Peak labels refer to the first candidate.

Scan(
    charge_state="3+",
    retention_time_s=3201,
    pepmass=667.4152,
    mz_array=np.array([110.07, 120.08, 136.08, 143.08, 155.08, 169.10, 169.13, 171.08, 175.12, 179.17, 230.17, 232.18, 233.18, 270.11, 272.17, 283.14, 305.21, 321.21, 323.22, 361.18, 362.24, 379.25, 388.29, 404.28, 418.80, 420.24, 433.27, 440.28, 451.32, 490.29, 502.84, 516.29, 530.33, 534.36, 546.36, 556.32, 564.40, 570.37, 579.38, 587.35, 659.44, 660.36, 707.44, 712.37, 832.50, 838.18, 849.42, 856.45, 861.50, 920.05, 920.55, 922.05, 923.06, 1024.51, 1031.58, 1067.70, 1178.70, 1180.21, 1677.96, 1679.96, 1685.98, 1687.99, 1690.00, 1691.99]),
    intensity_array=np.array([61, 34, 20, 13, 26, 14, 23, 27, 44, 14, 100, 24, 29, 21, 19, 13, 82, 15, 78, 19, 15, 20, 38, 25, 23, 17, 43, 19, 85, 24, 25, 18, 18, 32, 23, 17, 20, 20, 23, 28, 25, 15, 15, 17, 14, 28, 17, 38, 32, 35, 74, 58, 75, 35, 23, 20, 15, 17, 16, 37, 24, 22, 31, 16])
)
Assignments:
mz,ion
305.21,cleaved tag
433.27,b1
451.32,y1
546.36,b2
570.37,y4++
579.38,y2
659.44,b3
707.44,y3
861.50,b5
Match: (tmtpro)-QLLSDK(tmtpro)QQK(tmtpro)
Probability correct: 0.90
Error: -0.5 ppm
Explained intensity: 18%
Bonds covered: 7 of 8
Protein match: Ras GTPase-activating-like protein IQGAP1 (IQGAP1, P46940)
Protein positions: 349-357
Observed mass: 1999.224 Da
Order not fixed by the main ion series: S4-D5

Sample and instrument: organism=Homo sapiens. enzyme=trypsin. Mass spectrometer Orbitrap Exploris 480, fragmentation HCD.